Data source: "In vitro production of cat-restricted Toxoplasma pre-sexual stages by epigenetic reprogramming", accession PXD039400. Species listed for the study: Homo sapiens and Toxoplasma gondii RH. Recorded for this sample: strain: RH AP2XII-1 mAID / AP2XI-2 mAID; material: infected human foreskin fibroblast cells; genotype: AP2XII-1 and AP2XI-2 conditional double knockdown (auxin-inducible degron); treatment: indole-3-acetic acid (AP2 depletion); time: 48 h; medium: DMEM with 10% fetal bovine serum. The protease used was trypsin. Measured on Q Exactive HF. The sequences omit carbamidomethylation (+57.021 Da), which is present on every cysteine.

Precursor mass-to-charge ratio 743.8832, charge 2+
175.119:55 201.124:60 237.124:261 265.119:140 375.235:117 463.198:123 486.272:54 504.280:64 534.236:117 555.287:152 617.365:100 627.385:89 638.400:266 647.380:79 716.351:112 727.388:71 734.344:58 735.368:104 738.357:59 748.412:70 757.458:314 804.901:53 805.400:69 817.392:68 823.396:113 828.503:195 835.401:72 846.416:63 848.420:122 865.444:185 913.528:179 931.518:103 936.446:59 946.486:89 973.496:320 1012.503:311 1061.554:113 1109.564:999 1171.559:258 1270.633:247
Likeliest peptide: TYLPFW[Dioxidation]ASLTQK
Match probability: 40%
Could also be: anything else (60%)
Precursor neutral mass: 1485.752 Da
Peak identities:
- 1109.56: y9
- 1012.50: y8
- 237.12: a2
- 865.44: y7
- 555.29: y9 2+
- 265.12: b2
- 463.20: int. PFW[Dioxidation]
- 848.42: y7-NH3
- 534.24: int. PFW[Dioxidation]A
- 735.37: prec-NH3 2+
- 647.38: y6